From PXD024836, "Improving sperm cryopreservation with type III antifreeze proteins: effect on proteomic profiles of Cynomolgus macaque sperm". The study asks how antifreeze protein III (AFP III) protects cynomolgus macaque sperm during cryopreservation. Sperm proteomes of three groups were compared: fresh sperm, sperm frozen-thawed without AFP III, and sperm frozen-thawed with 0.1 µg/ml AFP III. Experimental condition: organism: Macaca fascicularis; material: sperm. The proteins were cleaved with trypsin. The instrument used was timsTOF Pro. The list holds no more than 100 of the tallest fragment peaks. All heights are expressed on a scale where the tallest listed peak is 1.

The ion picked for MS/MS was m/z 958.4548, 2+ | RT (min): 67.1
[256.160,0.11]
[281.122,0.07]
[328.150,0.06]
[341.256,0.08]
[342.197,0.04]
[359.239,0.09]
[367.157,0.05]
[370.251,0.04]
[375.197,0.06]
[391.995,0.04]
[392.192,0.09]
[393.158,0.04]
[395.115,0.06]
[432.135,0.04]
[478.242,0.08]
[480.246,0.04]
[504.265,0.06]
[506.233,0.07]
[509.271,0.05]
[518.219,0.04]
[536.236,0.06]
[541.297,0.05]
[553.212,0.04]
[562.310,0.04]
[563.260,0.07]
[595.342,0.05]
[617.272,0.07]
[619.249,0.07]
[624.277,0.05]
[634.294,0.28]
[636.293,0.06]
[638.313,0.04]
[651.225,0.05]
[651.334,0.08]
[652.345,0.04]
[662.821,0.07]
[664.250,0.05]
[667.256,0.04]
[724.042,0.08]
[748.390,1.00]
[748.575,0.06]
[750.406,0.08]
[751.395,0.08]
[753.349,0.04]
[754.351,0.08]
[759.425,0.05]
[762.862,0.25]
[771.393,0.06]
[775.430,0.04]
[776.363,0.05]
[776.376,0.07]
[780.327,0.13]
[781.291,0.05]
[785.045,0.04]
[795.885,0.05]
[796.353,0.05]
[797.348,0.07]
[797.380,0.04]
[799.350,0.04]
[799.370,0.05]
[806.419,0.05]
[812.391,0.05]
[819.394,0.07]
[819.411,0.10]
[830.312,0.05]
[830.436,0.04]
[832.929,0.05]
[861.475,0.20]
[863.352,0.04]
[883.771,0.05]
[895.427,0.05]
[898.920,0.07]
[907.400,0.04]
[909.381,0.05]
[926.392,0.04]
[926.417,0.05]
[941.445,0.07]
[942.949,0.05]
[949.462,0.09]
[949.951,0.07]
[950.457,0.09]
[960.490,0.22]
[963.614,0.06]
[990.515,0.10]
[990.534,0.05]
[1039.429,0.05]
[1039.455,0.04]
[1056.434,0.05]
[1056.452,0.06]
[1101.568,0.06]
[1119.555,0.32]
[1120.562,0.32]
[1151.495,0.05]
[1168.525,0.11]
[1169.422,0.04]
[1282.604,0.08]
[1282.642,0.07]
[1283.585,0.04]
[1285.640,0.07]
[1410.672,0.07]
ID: MFLNQYEELPYEALR - very strong
Mass error: -12.3 ppm
Bonds covered: 10 of 14
Observed mass: 1914.895 Da
Termini: one end was not made by the enzyme
Order not fixed by the main ion series: M1-F2, Y11-E12, A13-R15
Ions assigned:
m/z 359.239: y3
m/z 651.334: y5
m/z 748.390: y6
m/z 861.475: y7
m/z 990.534: y8
m/z 1119.555: y9
m/z 1282.642: y10
m/z 1410.672: y11
m/z 762.862: y12(2+)
m/z 819.411: y13(2+)
m/z 392.192: b3
m/z 506.233: b4
m/z 634.294: b5
m/z 797.380: b6
m/z 926.417: b7
m/z 1168.525: b9
m/z 1101.568: y9-H2O
m/z 754.351: y12-NH3(2+)
m/z 617.272: b5-NH3
m/z 780.327: b6-NH3
m/z 909.381: b7-NH3
m/z 1151.495: b9-NH3
m/z 478.242: a4
m/z 949.462: precursor-H2O(2+)
m/z 949.951: precursor-NH3(2+)
m/z 375.197: internal FLN
m/z 950.457: precursor-NH3(2+) M+1
m/z 1120.562: y9 M+1